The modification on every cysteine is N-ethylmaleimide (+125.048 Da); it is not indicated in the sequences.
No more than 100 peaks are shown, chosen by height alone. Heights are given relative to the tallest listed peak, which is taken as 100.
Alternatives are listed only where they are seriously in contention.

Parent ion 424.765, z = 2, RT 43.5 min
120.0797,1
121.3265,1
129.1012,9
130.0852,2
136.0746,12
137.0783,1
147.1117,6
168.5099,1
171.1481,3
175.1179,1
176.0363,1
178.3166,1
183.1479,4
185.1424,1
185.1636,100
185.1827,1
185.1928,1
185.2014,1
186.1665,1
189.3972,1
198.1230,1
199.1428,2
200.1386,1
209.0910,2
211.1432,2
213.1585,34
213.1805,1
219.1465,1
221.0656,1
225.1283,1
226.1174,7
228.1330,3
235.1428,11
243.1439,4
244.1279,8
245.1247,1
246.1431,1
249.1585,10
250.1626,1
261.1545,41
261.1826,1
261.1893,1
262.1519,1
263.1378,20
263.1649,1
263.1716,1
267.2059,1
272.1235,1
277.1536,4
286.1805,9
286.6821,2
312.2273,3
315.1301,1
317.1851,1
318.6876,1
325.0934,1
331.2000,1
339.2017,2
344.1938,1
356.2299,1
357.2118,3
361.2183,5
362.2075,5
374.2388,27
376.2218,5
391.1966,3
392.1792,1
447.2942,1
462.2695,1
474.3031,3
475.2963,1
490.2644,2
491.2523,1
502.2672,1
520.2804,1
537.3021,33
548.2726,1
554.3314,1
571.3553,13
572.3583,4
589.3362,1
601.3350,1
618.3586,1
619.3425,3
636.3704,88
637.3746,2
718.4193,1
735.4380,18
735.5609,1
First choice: LVVYINK
Chance of being right: 0.99
Chemical formula: C41H69N9O10
Calculated mass: 847.5167 Da
Intensity explained: 85%
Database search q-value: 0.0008
Neutral mass: 847.515 Da
Order taken from the database: none
Explained peaks: 129.1012 -> y1-H2O, 130.0852 -> y1-NH3, 136.0746 -> imm(Y), 137.0783 -> imm(Y) 13C, 147.1117 -> y1, 171.1481 -> internal VV-CO, 185.1636 -> a2, 199.1428 -> internal VV, 200.1386 -> internal IN-CO, 213.1585 -> b2, 228.1330 -> internal IN, 235.1428 -> internal VY-CO, 243.1439 -> y2-H2O, 244.1279 -> y2-NH3, 249.1585 -> internal YI-CO, 250.1626 -> internal YI-CO 13C, 261.1545 -> y2, 263.1378 -> internal VY, 277.1536 -> internal YI, 312.2273 -> b3, 318.6876 -> y5++, 356.2299 -> y3-H2O, 357.2118 -> y3-NH3, 362.2075 -> internal VVY, 374.2388 -> y3, 376.2218 -> internal VYI, 391.1966 -> internal YIN, 490.2644 -> internal VYIN, 520.2804 -> y4-NH3, 537.3021 -> y4, 619.3425 -> y5-NH3, 636.3704 -> y5, 637.3746 -> y5 13C, 735.4380 -> y6

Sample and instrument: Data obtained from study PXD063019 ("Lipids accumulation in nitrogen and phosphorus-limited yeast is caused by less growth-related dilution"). Organisms in this study: Yarrowia lipolytica and Rhodotorula toruloides. Conditions of this sample: strain: IFO0880; material: cells; method: label-free data-dependent acquisition, Orbitrap Fusion Lumos. The peptides come from proteins digested with trypsin. For these spectra the fragmentation method was HCD.